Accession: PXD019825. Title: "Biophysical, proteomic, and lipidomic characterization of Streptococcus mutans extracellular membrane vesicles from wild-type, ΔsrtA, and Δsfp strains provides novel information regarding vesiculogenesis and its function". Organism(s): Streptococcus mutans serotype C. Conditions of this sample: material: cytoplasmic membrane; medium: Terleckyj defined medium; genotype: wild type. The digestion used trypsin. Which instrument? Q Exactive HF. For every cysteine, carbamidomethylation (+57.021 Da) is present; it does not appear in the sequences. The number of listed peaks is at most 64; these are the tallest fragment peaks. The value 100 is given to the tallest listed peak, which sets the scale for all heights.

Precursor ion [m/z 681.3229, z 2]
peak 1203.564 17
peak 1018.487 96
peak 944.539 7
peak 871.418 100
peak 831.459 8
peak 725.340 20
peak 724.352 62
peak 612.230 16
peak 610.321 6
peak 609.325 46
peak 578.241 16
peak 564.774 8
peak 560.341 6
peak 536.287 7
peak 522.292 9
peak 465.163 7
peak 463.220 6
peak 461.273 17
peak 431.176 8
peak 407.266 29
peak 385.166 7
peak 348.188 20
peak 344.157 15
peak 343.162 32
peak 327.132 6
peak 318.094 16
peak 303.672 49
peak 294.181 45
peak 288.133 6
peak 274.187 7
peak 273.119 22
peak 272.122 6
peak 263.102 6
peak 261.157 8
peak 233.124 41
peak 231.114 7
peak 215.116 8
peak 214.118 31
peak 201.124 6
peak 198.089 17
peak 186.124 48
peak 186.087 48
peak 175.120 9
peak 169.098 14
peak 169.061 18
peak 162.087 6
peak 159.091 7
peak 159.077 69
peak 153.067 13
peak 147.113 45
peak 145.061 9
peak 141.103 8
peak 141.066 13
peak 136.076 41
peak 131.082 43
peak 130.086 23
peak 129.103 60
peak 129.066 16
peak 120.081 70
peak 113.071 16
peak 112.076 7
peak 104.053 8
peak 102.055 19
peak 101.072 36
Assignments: {"y1": 147.11, "y2": 294.18, "y3": 407.27, "y4": 522.29, "y5": 609.33, "y6": 724.35, "y7": 871.42, "y8": 1018.49, "y10": 1203.56, "b2": 159.08, "b4": 344.16, "y1-H2O": 129.10, "y1-NH3": 130.09, "y9-H2O²⁺": 564.77, "b2-H2O": 141.07, "b3-H2O": 198.09, "b4-NH3": 327.13, "a2": 131.08, "SG internal": 145.06, "GQ internal": 186.09, "LF internal": 261.16, "FD internal": 263.10, "SGQ internal": 273.12, "DSD internal": 318.09, "DSDL internal": 431.18, "SDLF internal": 463.22, "FDSD internal": 465.16, "imm. Q": 101.07, "imm. F": 120.08}
Candidate: ASGQFFDSDLFK
Estimated confidence: confident, 99%
Lower-ranked matches: none in contention
Calculated mass: 1360.6299 Da; Error: +1.0 ppm; Matched intensity: 63%; Protein match: 16S rRNA (cytosine(967)-C(5))-methyltransferase (rsmB, A0AAX1K0Y0); Position in protein: 216-227; Measured neutral mass: 1360.631 Da